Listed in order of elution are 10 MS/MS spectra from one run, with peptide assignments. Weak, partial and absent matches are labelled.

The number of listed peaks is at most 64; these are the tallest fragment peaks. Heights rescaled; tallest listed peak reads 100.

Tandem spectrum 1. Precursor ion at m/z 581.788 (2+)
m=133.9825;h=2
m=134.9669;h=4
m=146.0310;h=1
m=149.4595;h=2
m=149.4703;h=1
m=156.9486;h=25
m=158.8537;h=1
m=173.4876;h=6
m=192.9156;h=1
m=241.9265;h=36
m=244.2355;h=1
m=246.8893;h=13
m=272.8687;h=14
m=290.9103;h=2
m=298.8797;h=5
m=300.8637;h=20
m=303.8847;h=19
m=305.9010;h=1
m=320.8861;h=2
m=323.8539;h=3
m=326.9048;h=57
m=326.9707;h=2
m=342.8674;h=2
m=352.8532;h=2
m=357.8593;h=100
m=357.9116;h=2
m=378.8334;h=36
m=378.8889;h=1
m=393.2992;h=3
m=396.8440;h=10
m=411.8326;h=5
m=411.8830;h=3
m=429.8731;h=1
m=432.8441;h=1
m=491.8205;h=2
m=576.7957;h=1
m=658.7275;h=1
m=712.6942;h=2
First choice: no confident match

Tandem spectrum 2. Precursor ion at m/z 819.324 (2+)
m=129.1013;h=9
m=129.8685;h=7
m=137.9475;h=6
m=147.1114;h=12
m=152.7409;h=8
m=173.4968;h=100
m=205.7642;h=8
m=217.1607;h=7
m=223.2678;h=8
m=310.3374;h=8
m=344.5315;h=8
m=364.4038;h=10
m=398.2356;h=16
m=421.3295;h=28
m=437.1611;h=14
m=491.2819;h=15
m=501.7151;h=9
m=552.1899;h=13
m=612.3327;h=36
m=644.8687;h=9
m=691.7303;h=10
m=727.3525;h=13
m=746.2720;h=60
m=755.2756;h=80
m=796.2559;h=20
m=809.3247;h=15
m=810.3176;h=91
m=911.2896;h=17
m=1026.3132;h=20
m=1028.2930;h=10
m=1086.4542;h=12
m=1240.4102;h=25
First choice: not identified

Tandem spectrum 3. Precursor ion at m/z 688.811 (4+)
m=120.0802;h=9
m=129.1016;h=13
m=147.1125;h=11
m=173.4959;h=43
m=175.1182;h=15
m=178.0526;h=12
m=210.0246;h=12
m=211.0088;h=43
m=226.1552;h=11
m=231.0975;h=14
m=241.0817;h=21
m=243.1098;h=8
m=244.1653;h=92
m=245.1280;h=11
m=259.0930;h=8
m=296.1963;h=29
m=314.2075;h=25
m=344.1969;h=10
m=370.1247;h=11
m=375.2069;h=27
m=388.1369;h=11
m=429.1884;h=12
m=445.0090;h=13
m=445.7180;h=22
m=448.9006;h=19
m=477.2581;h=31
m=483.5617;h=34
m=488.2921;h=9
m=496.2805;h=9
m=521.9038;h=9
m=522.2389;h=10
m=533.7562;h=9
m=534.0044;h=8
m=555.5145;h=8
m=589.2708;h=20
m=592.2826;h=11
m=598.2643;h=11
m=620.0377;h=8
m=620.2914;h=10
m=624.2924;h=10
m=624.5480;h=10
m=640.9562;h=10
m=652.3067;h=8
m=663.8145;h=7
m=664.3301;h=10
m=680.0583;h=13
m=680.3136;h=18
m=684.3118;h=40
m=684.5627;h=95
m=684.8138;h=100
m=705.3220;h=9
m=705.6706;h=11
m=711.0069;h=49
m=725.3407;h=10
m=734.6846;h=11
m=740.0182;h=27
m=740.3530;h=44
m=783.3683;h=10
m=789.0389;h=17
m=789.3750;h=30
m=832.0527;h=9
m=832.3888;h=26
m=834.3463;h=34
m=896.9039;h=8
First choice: not identified

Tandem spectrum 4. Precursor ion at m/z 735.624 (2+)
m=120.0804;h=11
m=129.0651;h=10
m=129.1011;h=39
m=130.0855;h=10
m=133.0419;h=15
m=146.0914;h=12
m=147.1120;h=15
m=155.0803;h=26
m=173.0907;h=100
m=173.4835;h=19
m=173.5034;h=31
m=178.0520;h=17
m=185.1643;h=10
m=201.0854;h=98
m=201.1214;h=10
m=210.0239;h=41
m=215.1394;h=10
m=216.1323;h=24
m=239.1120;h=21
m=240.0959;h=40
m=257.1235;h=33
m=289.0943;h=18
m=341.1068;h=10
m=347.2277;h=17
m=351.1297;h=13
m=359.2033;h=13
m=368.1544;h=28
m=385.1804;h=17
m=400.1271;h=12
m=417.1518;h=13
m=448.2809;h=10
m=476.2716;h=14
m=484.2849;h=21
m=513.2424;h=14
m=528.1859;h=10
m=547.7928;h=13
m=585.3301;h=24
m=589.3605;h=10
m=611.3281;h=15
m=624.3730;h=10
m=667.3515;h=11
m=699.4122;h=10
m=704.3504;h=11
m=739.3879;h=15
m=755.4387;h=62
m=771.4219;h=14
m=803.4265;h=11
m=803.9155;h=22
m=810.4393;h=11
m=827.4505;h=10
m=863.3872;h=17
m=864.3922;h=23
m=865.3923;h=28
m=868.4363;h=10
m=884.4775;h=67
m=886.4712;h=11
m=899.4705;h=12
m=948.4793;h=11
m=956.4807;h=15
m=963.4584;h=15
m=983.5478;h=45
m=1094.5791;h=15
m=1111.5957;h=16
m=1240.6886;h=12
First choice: unidentified
Part of the spectrum fits: AEISKLEQQC[+57.0215]QQQQQQVEGLTHSLK/4 at m/z 735.37, with 147.11 -> y1, 201.09 -> b2, 347.23 -> y3, 484.28 -> y4, 755.44 -> y7, 771.42 -> b7, 884.48 -> y8, 983.55 -> y9

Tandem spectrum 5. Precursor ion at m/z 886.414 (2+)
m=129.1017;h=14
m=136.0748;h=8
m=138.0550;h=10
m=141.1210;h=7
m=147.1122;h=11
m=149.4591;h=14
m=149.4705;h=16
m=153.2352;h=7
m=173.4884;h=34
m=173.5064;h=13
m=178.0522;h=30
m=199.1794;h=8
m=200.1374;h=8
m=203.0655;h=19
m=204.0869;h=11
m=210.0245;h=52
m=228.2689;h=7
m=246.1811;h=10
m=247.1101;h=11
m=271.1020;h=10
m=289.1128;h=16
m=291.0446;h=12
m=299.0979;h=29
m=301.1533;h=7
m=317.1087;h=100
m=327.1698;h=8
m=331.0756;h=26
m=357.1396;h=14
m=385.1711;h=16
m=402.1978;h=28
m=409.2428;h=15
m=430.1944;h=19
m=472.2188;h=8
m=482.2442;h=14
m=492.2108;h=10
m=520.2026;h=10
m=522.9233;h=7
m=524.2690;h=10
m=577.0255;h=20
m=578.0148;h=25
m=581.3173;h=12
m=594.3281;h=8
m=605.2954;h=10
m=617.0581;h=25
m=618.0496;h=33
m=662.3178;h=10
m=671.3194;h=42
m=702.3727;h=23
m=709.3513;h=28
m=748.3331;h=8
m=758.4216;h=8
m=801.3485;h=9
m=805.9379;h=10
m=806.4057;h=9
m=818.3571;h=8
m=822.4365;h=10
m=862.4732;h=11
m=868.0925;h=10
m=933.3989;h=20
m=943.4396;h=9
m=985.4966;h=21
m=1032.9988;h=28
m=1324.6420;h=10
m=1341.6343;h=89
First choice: unidentified

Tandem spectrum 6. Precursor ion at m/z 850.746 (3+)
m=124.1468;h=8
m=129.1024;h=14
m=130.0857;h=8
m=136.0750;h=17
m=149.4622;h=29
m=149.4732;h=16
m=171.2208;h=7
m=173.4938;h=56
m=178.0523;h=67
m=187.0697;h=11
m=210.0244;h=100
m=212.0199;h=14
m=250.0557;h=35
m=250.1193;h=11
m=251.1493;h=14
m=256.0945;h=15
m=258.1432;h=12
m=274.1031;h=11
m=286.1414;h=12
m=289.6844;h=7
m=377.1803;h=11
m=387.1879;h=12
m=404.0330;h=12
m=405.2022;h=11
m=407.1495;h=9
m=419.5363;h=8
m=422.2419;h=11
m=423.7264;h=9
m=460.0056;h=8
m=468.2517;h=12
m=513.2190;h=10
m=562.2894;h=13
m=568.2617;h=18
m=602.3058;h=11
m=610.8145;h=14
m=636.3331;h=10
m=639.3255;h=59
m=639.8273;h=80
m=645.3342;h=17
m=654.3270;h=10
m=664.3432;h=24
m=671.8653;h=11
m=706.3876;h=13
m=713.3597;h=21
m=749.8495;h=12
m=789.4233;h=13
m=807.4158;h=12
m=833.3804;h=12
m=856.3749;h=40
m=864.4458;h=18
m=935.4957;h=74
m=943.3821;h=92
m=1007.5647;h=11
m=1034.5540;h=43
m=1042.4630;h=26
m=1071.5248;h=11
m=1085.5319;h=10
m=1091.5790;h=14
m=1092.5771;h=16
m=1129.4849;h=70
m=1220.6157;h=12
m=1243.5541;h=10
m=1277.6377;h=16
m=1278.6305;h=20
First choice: EGADTGVNVVSPVTDSSAASSC[+57.0215]KRR (possible)
Marked peaks: 935.50 -> y8, 706.39 -> y5, 468.25 -> y8 2+, 423.73 -> y7-H2O 2+

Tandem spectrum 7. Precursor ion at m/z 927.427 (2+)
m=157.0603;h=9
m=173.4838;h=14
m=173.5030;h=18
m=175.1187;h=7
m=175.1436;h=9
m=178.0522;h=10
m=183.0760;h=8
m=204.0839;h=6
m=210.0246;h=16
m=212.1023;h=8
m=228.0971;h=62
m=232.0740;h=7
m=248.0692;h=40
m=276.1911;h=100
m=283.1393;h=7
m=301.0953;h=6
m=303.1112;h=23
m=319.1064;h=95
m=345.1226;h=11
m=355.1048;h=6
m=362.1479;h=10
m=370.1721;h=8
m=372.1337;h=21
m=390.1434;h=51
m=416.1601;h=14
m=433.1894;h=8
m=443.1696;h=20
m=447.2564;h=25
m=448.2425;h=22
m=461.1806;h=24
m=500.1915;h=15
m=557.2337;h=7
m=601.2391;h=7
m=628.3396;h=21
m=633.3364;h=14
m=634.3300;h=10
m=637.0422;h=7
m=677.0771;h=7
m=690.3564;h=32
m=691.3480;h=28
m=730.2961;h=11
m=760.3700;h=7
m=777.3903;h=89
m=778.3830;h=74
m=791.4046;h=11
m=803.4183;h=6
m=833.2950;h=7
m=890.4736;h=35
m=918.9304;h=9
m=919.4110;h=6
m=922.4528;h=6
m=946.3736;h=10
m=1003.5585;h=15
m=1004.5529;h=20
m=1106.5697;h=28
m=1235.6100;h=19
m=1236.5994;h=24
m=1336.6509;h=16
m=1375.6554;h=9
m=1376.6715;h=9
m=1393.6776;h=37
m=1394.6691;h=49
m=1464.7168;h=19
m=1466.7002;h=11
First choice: no peptide assigned

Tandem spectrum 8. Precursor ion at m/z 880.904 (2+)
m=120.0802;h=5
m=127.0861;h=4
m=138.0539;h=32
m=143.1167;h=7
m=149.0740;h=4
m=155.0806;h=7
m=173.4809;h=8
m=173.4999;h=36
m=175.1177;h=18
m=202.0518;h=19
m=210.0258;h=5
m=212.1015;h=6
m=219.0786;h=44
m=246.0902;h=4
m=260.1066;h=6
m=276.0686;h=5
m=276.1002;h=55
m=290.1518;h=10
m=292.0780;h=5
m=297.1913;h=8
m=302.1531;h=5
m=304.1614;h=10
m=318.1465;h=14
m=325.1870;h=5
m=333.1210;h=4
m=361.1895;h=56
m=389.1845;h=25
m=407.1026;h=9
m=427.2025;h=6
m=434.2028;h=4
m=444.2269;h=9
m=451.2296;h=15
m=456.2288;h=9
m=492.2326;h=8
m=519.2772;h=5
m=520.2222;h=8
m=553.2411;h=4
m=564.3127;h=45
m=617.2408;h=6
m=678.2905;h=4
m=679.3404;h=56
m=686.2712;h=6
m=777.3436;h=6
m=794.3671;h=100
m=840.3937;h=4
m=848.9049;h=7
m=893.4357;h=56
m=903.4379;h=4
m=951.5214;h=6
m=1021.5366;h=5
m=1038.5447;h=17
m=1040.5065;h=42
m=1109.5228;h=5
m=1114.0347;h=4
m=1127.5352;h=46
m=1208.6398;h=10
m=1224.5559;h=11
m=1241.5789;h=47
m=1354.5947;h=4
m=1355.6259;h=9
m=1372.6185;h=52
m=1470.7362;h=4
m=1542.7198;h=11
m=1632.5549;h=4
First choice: unidentified

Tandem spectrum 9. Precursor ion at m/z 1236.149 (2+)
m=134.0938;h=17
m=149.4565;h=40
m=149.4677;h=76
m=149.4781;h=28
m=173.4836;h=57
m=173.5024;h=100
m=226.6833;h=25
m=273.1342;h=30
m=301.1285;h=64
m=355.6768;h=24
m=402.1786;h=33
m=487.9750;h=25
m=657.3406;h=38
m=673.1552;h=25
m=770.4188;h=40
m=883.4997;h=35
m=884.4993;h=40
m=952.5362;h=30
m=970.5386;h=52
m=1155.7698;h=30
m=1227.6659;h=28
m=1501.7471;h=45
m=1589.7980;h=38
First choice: not identified

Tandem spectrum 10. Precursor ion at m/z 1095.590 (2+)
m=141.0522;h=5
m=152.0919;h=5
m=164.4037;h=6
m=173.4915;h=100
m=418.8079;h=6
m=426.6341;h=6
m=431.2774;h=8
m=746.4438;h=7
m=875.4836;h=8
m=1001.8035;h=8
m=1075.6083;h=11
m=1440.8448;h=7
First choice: ASILEVC[+57.0215]SALASLEPEFILK (possible)
Marked peaks: 1075.61 -> y9, 875.48 -> y7, 746.44 -> y6

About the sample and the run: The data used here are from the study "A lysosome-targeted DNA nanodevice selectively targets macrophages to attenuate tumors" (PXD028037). The specimen is from Mus musculus. Digest: trypsin. Setup: Orbitrap Fusion Lumos, HCD.